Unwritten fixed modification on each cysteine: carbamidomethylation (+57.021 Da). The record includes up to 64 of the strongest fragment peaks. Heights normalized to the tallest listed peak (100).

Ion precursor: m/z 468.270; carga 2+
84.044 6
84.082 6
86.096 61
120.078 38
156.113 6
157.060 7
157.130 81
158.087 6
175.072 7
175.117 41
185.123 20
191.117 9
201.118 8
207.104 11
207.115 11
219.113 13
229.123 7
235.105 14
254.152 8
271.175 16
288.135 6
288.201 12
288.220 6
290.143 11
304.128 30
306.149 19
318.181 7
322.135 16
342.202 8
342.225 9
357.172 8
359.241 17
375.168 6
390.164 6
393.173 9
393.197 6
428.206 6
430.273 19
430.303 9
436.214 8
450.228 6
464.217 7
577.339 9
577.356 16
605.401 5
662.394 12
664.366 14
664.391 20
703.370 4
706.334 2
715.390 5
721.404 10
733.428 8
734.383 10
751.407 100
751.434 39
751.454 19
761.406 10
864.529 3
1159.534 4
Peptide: AISSFAALR (very high, 99%)
Mods: none
Formula: C42H70N12O12
Intensity explained: 55%
Residues whose order the peaks leave open: A1-I2
Matched peaks: 175.117 [y1] | 288.201 [y2] | 359.241 [y3] | 430.273 [y4] | 577.339 [y5] | 664.366 [y6] | 751.407 [y7] | 761.406 [b8] | 271.175 [y2-NH3] | 734.383 [y7-NH3] | 254.152 [b3-H2O] | 157.130 [a2] | 304.128 [SSF-H2O internal] | 322.135 [SSF internal] | 393.173 [SSFA internal] | 86.096 [L/I immonium] | 120.078 [F immonium]

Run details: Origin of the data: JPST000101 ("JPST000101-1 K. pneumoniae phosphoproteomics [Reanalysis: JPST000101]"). The sample is from Klebsiella pneumoniae. Recorded for this sample: extract: phosphopeptide enrichment. Digestion: trypsin. The data come from TripleTOF 5600.